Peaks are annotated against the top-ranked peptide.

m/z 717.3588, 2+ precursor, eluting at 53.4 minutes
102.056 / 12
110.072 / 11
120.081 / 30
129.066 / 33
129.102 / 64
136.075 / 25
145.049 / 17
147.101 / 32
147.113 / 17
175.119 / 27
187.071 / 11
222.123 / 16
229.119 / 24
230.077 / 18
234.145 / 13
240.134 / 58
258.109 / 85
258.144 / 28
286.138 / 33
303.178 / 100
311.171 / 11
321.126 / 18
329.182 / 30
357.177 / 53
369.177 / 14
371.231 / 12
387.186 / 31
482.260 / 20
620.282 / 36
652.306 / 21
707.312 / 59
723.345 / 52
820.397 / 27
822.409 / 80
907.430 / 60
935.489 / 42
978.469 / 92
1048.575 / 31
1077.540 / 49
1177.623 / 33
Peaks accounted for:
102.056	imm(E)
129.066	b2
175.119	y1
258.109	b3
286.138	internal GEV
329.182	a4
357.177	b4
371.231	internal VASL
620.282	y5
707.312	y6
820.397	y7
907.430	y8
978.469	y9
1077.540	y10
First choice: AGEVVASLSPC(cam)TSR [confident]
Chemical formula: C58H100N18O22S
Precursor error: +3.5 ppm
Explained intensity: 43%
Backbone bonds with an ion: 9 of 13
Taxon: Chlamydomonas reinhardtii
Observed mass: 1432.703 Da
Residues whose order the peaks leave open: A1-G2, P10-S13
Likely co-fragmented peptide: EKELLVAAYDQR/2 at m/z 717.88, with b2 258.144, y2 303.178, b3 387.186, y5 652.306, y6 723.345, y7 822.409, y8 935.489, y9 1048.575, y10 1177.623

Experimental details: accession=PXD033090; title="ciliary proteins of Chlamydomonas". The sample was taken from Chlamydomonas reinhardtii. The sample: strain: 21gr (CC-1690, mt+); genotype: wild type; material: cilia. The peptides come from proteins digested with trypsin. The peptide ions were fragmented by HCD; the mass spectrometer was Q Exactive HF.